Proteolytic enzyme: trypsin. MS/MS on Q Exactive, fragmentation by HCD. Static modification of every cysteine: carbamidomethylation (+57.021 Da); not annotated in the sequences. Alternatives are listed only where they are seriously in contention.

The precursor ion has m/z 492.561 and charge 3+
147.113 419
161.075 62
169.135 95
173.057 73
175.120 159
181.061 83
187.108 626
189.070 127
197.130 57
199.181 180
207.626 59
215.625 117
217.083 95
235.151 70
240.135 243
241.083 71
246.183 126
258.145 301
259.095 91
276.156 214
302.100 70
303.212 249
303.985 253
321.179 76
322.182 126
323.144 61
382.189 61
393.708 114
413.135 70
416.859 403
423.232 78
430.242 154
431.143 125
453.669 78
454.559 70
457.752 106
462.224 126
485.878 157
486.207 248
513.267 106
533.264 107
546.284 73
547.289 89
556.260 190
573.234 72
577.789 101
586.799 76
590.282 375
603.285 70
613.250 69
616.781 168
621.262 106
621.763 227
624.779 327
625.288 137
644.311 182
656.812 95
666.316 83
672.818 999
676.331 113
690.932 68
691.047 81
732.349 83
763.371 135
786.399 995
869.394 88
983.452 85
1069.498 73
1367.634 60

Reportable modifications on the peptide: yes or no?
Nope.

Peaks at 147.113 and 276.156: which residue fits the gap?
The residue matching the gap of 129.043 is glutamate (E), residue mass 129.043.

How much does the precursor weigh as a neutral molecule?
Neutral mass: 1474.661 Da; formula: (m/z − 1.00728) × 3.

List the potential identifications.
MGDEEKPVGAGEEK
Match confidence: almost certain, 99%

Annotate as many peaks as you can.
147.113 (y1), 276.156 (y2), 462.224 (y4), 533.264 (y5), 590.282 (y6), 786.399 (y8), 393.708 (y8^2), 457.752 (y9^2), 586.799 (y11^2), 644.311 (y12^2), 672.818 (y13^2), 189.070 (b2), 258.145 (y2-H2O), 513.267 (y10-H2O^2), 577.789 (y11-H2O^2), 161.075 (a2), 302.100 (int(GDE)), 431.143 (int(GDEE))

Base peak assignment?
m/z 672.818 is y13^2: the last 13 residues (GDEEKPVGAGEEK), charge 2+.

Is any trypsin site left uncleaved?
No.

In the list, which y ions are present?
y1, y2, y4, y5, y6, y8, y9, y11, y12 and y13.